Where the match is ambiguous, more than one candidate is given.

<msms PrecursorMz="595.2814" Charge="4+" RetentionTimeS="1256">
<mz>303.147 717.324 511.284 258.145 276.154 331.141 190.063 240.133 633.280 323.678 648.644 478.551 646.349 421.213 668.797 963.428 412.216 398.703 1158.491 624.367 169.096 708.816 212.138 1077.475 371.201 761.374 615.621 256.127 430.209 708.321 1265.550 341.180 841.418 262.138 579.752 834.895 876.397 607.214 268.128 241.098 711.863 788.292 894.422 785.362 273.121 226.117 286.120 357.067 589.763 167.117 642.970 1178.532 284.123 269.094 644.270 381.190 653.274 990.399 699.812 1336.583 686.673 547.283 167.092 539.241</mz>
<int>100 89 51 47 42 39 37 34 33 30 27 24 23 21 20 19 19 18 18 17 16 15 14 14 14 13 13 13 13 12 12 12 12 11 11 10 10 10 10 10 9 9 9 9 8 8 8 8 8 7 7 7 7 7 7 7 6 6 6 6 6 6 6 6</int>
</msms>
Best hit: LC[+57.0215]LVAMEKPASTNSDDVRDEK, probability 99%
Modifications: carbamidomethylation on C2
Elemental formula: C97H164N28O37S2
Calculated monoisotopic mass: 2377.1254 Da
Explained intensity: 42%
Backbone bonds with an ion: 11 of 20
Protein: Glucose-6-phosphate 1-dehydrogenase (G6PD, P11413)
Species: Homo sapiens
Measured neutral mass: 2377.096 Da
Specificity: one end was not made by the enzyme
Assignments: 256.127 = int PAS, 258.145 = y2-H2O+, 276.154 = y2+, 323.678 = y5++, 371.201 = int DVR, 381.190 = y6++, 478.551 = y13+++, 539.241 = y9++, 547.283 = y4+, 589.763 = y10++, 633.280 = y11++, 646.349 = y5+, 668.797 = y12++, 708.321 = y13-H2O++, 708.816 = y13-NH3++, 717.324 = y13++, 761.374 = y6+, 876.397 = y7+, 963.428 = y8+, 1077.475 = y9+, 1178.532 = y10+, 1265.550 = y11+, 1336.583 = y12+

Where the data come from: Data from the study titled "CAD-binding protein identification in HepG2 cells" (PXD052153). The sample under study is from Homo sapiens. The study asks how CAD (trifunctional carbamoyl-phosphate synthase, aspartate transcarbamoylase, dihydroorotase) promotes cancer cell proliferation. FLAG-tagged CAD was affinity-purified from stably expressing HepG2 cells, and co-purifying proteins were identified by tandem mass spectrometry. Sample details: strain: HepG2; material: cell lysate; genotype: stable expression of FLAG-tagged CAD; treatment: pull-down with bait FLAG-CAD; extract: anti-FLAG M2 affinity purification, on-bead tryptic digest. Protease for the digest: trypsin. Spectra were recorded on Q Exactive using HCD fragmentation.